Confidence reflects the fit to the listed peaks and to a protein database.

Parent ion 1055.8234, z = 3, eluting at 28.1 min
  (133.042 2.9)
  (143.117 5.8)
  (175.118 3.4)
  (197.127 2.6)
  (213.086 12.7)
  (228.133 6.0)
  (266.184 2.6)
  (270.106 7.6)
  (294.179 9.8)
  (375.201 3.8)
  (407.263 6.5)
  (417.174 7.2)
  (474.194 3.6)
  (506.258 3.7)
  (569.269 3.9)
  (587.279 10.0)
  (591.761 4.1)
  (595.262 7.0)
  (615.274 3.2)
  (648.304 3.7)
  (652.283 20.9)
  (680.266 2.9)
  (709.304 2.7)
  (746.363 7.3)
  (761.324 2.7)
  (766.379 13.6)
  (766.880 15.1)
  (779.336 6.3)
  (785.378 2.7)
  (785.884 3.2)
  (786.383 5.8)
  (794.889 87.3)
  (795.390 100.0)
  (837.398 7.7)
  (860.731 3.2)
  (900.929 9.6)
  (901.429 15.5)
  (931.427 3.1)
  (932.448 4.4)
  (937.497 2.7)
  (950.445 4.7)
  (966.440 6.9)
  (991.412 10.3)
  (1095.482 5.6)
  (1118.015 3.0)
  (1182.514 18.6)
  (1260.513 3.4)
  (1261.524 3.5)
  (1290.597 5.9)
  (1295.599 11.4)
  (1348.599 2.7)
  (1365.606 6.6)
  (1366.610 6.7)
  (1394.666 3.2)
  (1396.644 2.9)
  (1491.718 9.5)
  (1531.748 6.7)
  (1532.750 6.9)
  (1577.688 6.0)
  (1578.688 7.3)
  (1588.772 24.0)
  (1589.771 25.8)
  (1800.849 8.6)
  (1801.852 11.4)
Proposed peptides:
#1 IGFGPDPTFSSC[+57.0215]VPDPPVISEEK[+57.0215]GPC[+57.0215]YR (0.70)
Peak labels: 175.118 is y1, 595.262 is y4, 652.283 is y5, 837.398 is y6, 966.440 is y7, 1095.482 is y8, 1182.514 is y9, 591.761 is y9++, 1295.599 is y10, 648.304 is y10++, 1394.666 is y11, 1491.718 is y12, 746.363 is y12++, 1588.772 is y13, 794.889 is y13++, 1800.849 is y15, 900.929 is y15++, 375.201 is b4, 587.279 is b6, 785.378 is b8, 932.448 is b9, 1365.606 is b13, 1577.688 is b15, 785.884 is y13-H2O++, 786.383 is y13-NH3++, 569.269 is b6-H2O, 143.117 is a2, 197.127 is internal-VP, 213.086 is internal-PD, 270.106 is internal-GPD, 294.179 is internal-PPV, 407.263 is internal-PPVI, 417.174 is internal-FGPD, 506.258 is internal-PDPPV, 680.266 is internal-PTFSSC[+57.0215], 133.042 is immonium C(cam), 795.390 is y13++ isotope, 901.429 is y15++ isotope, 1366.610 is b13 isotope, 1578.688 is b15 isotope, 1589.771 is y13 isotope, 1801.852 is y15 isotope

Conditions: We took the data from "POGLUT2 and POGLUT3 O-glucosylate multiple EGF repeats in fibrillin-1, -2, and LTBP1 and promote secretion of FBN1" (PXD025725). The material is from Homo sapiens. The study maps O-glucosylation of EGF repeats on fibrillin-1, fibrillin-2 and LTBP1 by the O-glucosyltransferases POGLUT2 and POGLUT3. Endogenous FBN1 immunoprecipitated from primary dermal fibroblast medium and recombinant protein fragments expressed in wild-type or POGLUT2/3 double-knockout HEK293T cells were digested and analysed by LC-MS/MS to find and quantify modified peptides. Digestion of the proteins employed trypsin. MS2 spectra: HCD, acquired on Q Exactive.